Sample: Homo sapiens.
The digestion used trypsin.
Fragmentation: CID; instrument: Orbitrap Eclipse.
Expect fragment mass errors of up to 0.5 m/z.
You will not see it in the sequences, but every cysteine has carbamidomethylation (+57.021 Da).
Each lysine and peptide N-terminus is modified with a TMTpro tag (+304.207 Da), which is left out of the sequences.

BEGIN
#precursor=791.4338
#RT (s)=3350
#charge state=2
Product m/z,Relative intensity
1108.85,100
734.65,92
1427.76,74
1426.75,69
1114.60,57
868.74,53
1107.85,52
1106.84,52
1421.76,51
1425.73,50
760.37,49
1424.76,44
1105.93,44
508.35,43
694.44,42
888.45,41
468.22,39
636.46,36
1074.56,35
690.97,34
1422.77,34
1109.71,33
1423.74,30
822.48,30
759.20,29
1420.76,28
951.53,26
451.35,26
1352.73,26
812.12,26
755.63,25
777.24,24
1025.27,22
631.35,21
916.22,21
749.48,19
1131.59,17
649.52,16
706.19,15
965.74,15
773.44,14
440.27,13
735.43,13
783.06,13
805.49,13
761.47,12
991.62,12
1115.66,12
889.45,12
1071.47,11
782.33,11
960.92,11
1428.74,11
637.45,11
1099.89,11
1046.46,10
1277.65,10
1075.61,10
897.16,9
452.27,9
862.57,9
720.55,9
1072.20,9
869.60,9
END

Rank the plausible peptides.
YYEQWGK (near certain, 99%)

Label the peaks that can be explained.
* 440.27 = a1
* 451.35 = y1
* 452.27 = y1 iso1
* 468.22 = b1
* 508.35 = y2
* 631.35 = b2
* 694.44 = y3
* 760.37 = b3
* 761.47 = b3 iso1
* 782.33 = prec-H2O^2+
* 805.49 = y4-NH3
* 822.48 = y4
* 888.45 = b4
* 889.45 = b4 iso1
* 951.53 = y5
* 1074.56 = b5
* 1075.61 = b5 iso1
* 1114.60 = y6
* 1115.66 = y6 iso1
* 1131.59 = b6

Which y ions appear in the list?
y1, y2, y3, y4, y5 and y6.

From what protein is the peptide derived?
Heterogeneous nuclear ribonucleoproteins A2/B1 (HNRNPA2B1, P22626), residues 40 to 46.

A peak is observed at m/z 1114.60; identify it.
What appears at m/z 1114.60 is y6, namely the last 6 residues (YEQWGK), charge 1+.

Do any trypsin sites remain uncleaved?
No missed cleavages.